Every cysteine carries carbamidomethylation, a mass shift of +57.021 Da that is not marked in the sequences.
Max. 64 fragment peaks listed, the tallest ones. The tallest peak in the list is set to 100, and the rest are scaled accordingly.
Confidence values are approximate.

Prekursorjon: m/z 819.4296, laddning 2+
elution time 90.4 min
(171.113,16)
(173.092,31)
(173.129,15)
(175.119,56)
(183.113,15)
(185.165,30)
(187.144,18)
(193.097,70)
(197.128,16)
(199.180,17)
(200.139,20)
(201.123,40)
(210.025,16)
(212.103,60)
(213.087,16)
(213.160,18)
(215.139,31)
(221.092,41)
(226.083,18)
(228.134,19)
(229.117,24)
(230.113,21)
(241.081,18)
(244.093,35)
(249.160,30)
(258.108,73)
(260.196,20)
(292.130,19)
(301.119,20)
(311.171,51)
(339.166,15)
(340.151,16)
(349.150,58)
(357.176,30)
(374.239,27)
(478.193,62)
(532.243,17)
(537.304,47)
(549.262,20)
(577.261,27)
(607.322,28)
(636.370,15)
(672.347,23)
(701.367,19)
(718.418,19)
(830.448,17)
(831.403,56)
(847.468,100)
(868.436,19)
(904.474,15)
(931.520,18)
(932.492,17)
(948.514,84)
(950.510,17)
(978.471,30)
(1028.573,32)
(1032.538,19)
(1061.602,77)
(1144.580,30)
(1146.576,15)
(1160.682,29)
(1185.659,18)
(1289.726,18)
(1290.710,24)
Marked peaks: y7 847.468, y8 948.514, y9 1061.602, a2 193.097, b4 478.193, b3 349.150, int(PNV) 311.171, y4 537.304, b2 221.092, int(QEV) 357.176, y3 374.239, b5 577.261, y2 260.196, y7-17 830.448, int(QEV-18) 339.166, y5 636.370
Best candidate: GYQEVITPNVYNLK (very high)
Modified residues: none; Molecular formula: C75H116N18O23; Precursor error: -0.9 ppm; Cleavages seen: 10 of 13; Observed mass: 1636.845 Da; Residues whose order the peaks leave open: G1-Y2, P8-N9, L13-K14

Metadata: Protease for the digest: trypsin. Instrument of acquisition: Q Exactive.